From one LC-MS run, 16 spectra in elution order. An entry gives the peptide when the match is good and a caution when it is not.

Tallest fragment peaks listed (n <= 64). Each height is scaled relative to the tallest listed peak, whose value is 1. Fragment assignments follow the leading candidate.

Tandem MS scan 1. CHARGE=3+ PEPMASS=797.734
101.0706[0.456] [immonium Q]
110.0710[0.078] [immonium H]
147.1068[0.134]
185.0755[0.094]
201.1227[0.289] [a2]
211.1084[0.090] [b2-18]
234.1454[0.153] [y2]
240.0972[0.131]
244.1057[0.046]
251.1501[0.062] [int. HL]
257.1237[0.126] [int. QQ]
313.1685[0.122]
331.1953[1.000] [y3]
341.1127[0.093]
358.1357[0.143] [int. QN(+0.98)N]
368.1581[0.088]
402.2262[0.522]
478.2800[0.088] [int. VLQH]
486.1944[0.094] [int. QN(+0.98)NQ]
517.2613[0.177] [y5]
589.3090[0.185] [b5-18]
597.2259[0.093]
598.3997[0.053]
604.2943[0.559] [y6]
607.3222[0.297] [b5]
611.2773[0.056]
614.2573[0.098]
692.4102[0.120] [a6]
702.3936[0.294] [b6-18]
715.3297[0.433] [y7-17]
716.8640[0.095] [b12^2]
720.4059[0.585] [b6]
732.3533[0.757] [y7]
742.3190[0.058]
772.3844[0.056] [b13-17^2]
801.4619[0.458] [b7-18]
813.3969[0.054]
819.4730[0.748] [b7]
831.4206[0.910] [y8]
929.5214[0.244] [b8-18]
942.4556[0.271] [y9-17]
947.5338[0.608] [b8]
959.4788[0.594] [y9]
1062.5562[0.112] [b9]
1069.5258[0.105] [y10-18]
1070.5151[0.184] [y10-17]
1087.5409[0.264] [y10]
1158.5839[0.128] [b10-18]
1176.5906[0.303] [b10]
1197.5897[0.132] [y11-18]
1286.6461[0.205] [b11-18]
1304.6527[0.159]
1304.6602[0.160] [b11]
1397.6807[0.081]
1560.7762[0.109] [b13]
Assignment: EVLQHLVQN(+0.98)NQQQVQSDAPSK [leaning, 80%] or EVLQHLVQNN(+0.98)QQQVQSDAPSK [doubtful, 15%]
Positional isomers that this scan does not fully resolve.
Observed mass: 2390.180 Da

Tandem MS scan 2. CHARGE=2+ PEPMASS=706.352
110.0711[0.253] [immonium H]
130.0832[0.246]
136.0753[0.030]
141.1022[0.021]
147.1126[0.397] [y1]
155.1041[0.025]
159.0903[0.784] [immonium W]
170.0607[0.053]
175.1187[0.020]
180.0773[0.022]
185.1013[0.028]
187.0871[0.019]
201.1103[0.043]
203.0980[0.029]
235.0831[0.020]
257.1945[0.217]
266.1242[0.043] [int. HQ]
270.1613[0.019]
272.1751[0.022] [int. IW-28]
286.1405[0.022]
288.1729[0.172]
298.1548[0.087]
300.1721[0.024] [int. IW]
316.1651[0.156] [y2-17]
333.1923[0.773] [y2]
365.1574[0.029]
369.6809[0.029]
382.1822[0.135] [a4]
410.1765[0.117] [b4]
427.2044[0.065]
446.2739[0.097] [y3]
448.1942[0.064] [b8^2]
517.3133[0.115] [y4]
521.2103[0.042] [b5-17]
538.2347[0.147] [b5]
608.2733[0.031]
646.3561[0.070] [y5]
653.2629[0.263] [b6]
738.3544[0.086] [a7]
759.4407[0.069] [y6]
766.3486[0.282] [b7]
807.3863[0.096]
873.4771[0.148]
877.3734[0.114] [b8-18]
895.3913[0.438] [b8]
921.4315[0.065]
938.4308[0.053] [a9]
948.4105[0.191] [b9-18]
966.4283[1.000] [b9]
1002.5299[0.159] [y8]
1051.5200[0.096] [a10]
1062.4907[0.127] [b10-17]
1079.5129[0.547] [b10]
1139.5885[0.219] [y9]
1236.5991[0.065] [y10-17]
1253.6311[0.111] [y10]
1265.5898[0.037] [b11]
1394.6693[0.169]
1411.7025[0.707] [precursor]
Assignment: SANHQN(+0.98)IEAIWK [tentative, 60%] or SANHQ(+0.98)NIEAIWK [tentative, 40%]
Positional isomers that this scan does not fully resolve.
Observed mass: 1410.689 Da

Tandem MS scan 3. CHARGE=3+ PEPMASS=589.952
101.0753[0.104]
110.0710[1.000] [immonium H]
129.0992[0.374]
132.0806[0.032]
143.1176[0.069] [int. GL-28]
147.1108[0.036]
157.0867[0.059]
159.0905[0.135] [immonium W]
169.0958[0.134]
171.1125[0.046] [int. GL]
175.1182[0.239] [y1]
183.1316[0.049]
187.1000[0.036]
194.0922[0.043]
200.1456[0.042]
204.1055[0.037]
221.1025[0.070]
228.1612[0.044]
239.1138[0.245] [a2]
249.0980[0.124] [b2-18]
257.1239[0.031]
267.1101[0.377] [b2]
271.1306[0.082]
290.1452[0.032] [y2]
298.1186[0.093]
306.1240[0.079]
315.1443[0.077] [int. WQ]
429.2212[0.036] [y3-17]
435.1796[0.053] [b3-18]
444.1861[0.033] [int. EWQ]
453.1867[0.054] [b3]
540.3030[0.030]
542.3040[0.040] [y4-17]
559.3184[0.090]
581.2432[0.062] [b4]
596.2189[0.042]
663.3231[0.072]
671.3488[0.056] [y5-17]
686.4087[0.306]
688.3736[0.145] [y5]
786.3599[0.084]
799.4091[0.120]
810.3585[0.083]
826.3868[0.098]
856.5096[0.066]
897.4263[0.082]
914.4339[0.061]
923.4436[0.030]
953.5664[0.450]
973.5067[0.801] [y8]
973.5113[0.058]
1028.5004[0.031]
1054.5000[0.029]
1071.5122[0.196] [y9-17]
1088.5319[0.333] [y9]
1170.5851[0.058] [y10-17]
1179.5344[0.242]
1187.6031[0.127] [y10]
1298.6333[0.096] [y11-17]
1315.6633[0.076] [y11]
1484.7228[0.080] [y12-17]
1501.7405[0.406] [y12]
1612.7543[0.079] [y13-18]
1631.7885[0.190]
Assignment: HEWQVN(+0.98)GLDEIRDR [confident, 99%]
PTMs: deamidation on N6
Bond coverage: 8 of 13
Observed mass: 1766.834 Da
Order not fixed by the main ion series: H1-E2, G7-D9, E10-R12

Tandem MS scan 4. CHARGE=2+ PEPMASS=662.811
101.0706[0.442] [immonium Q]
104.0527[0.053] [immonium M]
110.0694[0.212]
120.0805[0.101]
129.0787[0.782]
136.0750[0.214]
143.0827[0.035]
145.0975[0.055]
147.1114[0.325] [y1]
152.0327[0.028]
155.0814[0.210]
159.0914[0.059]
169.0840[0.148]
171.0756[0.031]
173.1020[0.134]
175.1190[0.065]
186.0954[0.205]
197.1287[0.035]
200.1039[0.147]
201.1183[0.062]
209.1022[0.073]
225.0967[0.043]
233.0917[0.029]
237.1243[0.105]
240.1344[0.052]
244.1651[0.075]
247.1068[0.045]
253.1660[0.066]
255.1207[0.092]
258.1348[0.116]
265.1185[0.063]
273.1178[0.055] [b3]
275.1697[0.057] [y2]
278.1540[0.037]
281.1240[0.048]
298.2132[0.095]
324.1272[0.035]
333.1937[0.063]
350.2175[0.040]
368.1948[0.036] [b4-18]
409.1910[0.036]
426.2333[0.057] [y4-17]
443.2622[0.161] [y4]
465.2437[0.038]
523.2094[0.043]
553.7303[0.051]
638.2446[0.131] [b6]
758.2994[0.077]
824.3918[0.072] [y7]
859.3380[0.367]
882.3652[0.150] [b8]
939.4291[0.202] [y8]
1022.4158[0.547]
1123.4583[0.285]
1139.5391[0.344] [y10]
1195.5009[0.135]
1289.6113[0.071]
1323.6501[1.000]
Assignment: GQSIDDLMPAQK and a sodium ion in place of a proton (+21.982 Da), position not fixed by the fragments [fairly confident, 90%]
Observed mass: 1323.607 Da

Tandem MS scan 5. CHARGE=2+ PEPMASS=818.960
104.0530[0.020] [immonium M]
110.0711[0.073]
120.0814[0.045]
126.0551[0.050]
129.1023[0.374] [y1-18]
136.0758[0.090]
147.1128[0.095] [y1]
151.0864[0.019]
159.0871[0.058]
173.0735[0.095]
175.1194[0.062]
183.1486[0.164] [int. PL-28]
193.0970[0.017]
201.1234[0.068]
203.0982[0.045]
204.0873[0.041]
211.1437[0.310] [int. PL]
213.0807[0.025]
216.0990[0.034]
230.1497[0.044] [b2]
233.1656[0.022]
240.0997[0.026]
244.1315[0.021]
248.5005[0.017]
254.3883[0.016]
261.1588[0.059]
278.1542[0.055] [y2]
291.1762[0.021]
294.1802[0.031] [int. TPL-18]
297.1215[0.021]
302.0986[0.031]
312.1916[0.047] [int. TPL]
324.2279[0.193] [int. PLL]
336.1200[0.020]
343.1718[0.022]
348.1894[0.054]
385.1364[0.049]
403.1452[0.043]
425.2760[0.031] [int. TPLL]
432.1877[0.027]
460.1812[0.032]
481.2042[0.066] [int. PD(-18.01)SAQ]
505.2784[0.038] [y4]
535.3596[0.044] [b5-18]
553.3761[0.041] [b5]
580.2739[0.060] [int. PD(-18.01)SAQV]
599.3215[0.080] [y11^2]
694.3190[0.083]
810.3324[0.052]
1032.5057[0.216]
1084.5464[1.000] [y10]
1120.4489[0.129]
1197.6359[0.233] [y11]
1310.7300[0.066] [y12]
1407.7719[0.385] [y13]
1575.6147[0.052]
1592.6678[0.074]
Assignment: KTPLLPD(-18.01)SAQVNIMK [doubtful, 35%] or KTPILPD(-18.01)SAQVNIMK [doubtful, 35%] or KTPLLPDS(-18.01)AQVNIMK [doubtful, 15%]
Observed mass: 1635.905 Da

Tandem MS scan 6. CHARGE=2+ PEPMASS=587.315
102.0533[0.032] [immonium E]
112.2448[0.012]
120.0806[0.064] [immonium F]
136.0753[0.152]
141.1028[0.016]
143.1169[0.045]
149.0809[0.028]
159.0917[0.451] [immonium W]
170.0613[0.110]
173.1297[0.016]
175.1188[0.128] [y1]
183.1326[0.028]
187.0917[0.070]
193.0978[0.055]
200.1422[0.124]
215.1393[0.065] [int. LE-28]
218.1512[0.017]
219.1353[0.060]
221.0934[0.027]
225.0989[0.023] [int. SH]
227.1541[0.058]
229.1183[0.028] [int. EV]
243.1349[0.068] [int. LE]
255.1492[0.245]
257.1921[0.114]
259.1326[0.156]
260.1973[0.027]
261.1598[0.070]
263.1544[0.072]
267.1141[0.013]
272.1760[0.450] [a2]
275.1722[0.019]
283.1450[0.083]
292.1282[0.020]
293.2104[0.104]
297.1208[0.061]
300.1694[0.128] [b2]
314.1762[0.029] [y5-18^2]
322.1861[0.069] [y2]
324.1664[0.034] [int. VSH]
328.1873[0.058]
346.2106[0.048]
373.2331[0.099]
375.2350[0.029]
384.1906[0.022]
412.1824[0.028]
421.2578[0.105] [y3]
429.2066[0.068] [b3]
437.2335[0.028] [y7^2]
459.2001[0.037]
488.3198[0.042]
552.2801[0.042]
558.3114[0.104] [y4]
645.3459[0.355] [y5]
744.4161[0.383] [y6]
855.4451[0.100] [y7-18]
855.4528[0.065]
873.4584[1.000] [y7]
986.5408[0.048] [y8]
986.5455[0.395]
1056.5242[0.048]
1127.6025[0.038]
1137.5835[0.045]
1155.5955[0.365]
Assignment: WLEVSHVFR selected as M+1 [confident, 99%]
PTMs: none
Bond coverage: 8 of 8
Observed mass: 1172.615 Da (M+1 peak)
Order not fixed by the main ion series: none

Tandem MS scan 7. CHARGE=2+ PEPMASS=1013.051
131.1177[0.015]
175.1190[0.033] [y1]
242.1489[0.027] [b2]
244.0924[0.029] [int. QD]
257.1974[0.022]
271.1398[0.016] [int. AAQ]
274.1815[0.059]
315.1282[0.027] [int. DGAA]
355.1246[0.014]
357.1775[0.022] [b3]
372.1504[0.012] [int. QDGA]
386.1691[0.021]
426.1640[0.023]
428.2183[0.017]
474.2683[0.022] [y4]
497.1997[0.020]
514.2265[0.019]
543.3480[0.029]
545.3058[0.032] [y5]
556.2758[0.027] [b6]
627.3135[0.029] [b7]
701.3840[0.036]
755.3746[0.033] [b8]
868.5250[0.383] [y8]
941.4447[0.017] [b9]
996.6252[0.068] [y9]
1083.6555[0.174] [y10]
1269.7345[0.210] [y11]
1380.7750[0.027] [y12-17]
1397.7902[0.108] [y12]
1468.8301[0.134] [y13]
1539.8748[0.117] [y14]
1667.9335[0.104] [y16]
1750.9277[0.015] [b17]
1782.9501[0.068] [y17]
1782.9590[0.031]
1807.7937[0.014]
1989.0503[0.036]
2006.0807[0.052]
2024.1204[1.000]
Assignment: LQDGAAAQWSKPLLAAEVR selected as M+1 [confident, 99%]
PTMs: none
Bond coverage: 13 of 18
Observed mass: 2024.087 Da (M+1 peak)
Order not fixed by the main ion series: L1-Q2, G4-A5, P12-L14, A16-E17

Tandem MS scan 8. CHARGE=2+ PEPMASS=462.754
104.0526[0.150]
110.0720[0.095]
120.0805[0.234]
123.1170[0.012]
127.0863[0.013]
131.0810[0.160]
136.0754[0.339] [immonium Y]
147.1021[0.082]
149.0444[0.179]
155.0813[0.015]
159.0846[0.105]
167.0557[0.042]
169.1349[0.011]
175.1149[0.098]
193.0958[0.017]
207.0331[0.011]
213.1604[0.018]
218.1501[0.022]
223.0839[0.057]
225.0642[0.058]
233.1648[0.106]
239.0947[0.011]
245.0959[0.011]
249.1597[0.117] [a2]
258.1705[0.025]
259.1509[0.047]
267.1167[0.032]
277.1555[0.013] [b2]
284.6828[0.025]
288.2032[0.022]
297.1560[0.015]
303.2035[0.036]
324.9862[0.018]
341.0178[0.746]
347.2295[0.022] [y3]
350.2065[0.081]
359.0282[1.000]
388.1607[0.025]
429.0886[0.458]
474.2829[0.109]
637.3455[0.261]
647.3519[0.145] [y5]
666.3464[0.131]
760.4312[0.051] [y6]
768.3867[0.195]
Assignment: YLWNSIK selected as M+1 [doubtful, 25%]
Observed mass: 923.493 Da (M+1 peak)

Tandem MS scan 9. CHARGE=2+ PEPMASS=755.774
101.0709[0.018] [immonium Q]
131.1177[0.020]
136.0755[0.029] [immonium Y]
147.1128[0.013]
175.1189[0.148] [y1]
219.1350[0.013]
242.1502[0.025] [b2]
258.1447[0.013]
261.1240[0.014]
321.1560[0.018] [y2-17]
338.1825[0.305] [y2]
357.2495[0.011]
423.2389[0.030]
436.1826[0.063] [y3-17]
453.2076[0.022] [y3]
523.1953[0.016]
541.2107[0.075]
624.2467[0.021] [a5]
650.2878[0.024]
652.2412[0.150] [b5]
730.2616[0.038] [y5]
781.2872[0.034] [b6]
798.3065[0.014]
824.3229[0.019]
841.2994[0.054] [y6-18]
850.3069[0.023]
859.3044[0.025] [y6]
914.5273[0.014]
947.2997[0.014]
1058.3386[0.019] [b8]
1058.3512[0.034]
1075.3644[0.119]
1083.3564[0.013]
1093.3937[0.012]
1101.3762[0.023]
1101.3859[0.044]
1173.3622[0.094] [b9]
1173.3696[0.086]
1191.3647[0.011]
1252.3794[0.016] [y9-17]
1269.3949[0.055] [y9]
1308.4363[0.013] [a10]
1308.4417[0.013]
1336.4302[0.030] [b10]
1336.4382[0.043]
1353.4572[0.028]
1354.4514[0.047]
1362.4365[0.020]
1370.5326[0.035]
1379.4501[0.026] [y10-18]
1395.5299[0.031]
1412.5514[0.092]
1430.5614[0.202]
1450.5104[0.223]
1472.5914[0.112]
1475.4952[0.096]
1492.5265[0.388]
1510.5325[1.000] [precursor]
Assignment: IQWGEEC(+45.99)QDYR plus a calcium ion in place of two protons (+37.947 Da), site not determined [fairly confident, 90%]
Observed mass: 1509.533 Da

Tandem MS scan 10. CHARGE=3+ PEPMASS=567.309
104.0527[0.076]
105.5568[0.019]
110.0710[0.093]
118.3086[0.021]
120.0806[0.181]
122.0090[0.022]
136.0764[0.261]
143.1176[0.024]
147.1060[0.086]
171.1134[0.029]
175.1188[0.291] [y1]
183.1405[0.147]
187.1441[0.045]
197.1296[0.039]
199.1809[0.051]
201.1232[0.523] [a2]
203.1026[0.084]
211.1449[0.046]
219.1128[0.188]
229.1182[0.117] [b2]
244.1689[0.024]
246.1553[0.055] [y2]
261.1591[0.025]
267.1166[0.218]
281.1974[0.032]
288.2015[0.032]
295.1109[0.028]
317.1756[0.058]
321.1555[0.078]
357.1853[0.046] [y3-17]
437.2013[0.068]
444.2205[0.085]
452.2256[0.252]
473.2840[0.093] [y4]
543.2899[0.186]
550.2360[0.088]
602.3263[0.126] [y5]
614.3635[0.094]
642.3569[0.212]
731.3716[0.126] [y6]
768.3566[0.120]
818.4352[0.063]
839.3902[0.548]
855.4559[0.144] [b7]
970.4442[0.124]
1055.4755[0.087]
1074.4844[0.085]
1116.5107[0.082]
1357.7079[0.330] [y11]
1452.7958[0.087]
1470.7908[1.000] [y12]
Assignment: DILLRDELEEVQAR selected as M+1 [confident, 99%]
PTMs: none
Bond coverage: 8 of 13
Observed mass: 1698.905 Da (M+1 peak)
Order not fixed by the main ion series: D1-I2, L4-E7, V11-Q12

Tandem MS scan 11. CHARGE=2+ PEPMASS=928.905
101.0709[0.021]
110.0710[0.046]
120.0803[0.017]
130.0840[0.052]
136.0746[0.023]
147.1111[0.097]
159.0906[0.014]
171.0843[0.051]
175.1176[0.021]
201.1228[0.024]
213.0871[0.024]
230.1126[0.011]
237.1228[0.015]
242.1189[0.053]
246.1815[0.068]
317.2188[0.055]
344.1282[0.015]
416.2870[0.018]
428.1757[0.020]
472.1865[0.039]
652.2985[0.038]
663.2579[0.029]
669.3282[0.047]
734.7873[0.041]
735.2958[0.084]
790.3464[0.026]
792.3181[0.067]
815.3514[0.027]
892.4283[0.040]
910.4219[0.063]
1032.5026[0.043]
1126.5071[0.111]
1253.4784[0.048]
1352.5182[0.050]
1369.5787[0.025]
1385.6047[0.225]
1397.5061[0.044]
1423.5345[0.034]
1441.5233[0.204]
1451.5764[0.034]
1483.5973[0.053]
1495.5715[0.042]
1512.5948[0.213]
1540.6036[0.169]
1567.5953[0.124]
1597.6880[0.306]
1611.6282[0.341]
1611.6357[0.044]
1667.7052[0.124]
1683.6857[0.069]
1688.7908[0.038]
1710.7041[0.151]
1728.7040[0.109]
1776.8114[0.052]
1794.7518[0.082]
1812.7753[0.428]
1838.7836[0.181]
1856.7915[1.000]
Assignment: no confident match
Observed mass: 1855.795 Da

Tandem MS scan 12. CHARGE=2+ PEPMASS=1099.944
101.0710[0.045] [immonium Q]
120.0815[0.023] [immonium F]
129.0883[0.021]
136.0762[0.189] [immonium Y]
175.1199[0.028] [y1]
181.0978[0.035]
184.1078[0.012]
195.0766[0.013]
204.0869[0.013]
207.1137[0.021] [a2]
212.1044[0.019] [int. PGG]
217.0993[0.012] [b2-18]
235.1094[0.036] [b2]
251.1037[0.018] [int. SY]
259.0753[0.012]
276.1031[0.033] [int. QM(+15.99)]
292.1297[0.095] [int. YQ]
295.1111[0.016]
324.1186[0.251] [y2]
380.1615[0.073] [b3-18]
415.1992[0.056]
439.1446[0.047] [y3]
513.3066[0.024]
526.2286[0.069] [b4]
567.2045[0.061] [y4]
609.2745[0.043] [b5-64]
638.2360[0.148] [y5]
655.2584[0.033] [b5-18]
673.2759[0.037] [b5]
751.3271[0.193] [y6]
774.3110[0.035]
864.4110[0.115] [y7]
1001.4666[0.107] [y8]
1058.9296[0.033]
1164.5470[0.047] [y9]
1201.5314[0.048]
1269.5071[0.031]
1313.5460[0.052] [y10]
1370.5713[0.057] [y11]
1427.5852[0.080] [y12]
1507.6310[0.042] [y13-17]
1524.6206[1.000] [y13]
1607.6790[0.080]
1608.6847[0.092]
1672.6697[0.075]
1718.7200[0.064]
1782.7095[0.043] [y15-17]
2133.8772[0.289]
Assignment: FSYQM(+15.99)PGGC(+45.99)YHILAQDC(+45.99)R selected as M+2 [confident, 99%]
PTMs: oxidation on M5, methylthio (MMTS) blocking on C9 and methylthio (MMTS) blocking on C17
Bond coverage: 15 of 17
Observed mass: 2197.873 Da (M+2 peak)
Order not fixed by the main ion series: F1-S2, Y3-Q4

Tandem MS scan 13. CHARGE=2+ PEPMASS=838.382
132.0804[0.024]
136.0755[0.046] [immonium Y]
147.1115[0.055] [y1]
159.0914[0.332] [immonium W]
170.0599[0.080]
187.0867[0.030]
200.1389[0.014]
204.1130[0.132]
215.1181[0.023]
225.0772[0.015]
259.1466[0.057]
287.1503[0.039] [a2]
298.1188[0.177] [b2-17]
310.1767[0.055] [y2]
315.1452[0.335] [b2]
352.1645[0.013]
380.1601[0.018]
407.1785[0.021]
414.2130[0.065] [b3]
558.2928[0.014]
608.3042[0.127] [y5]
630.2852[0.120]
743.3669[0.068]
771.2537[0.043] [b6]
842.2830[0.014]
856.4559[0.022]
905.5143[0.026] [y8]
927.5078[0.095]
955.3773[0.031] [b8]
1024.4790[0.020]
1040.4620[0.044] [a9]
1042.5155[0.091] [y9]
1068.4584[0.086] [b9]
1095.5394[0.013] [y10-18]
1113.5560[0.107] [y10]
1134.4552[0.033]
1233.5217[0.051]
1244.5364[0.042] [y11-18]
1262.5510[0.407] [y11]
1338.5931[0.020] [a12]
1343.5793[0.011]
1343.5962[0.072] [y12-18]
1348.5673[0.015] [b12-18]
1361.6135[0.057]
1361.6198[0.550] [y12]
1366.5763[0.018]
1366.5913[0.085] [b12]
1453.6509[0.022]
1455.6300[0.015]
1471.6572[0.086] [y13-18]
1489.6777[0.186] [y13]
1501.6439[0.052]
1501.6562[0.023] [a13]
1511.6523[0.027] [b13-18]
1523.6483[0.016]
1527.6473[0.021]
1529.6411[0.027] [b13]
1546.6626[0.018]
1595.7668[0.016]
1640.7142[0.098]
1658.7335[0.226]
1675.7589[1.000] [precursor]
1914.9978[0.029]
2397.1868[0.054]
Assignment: WQVC(+45.99)ADAILPSNYK, carrying a sodium ion in place of a proton (+21.982 Da) at an undetermined site [fairly confident, 90%]
Observed mass: 1674.749 Da

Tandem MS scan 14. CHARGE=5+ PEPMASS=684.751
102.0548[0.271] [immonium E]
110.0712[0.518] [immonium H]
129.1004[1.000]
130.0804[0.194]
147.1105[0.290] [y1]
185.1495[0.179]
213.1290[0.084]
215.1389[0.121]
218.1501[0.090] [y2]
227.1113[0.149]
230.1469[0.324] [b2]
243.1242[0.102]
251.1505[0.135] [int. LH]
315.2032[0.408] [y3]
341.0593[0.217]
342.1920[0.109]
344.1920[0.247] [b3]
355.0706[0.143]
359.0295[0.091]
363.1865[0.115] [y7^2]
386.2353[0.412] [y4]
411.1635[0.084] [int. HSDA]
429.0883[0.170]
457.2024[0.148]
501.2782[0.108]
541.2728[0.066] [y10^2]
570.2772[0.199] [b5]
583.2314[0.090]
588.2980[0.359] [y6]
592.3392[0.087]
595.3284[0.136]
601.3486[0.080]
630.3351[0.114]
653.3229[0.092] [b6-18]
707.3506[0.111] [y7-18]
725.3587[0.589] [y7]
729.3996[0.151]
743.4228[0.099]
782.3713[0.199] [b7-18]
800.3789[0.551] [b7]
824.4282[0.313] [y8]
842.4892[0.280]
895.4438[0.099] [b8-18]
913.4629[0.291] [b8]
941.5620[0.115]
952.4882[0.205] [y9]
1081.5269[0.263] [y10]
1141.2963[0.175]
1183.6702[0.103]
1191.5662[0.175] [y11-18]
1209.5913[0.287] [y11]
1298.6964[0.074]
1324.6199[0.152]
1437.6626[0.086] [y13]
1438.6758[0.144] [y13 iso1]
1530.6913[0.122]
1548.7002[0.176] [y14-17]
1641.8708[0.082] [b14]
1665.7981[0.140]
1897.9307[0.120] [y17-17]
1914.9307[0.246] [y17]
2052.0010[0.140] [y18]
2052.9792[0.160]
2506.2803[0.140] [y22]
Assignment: TKNPETEIVEILHHLVQNNQEQVHSDAPAK selected as M+1 [tentative, 40%] or TKNPETEIVEILHHLVQNN(+0.98)QEQVHSDAPAK [doubtful, 35%] or TKNPETEIVEILHHLVQN(+0.98)NQEQVHSDAPAK [doubtful, 5%]
Observed mass: 3418.719 Da (M+1 peak)

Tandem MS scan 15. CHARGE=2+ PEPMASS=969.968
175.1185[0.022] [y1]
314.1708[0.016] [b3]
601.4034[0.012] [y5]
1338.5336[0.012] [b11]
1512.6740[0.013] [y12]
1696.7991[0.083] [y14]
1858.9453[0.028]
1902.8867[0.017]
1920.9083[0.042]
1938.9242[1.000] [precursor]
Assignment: LEALPC(+45.99)QQEEELLSLR plus a sodium ion in place of a proton (+21.982 Da), site not determined [tentative, 40%]
Observed mass: 1937.921 Da

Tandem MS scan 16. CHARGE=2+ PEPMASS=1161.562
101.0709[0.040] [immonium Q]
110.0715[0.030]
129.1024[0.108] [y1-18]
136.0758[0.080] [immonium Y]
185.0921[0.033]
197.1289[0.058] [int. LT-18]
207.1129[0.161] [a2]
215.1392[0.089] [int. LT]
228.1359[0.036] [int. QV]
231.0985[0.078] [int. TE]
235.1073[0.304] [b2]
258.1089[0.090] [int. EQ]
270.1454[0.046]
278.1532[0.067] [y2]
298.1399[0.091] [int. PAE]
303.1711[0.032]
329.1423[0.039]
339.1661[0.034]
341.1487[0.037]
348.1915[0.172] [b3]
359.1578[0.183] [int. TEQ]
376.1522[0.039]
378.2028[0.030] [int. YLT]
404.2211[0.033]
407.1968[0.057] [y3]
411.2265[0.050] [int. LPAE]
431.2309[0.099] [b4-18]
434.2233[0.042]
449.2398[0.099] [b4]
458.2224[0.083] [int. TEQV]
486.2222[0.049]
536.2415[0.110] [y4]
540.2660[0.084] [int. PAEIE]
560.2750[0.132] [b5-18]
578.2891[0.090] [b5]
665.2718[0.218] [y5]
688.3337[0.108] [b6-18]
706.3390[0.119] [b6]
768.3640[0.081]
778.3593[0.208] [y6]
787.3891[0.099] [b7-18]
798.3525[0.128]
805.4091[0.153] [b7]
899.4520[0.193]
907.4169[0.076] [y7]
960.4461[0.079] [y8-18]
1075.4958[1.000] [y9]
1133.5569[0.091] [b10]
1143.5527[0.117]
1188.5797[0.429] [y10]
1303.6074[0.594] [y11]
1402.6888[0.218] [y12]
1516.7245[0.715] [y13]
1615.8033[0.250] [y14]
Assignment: AYLTEQVNVDLPAEIEEEMK selected as M+1 [confident, 99%]
PTMs: none
Bond coverage: 16 of 19
Observed mass: 2321.109 Da (M+1 peak)
Order not fixed by the main ion series: A1-Y2, P12-A13, M19-K20

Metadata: Derived from Acipenser baerii. Proteins were cut into peptides with trypsin. Mass spectrometer used: Orbitrap Exploris 480.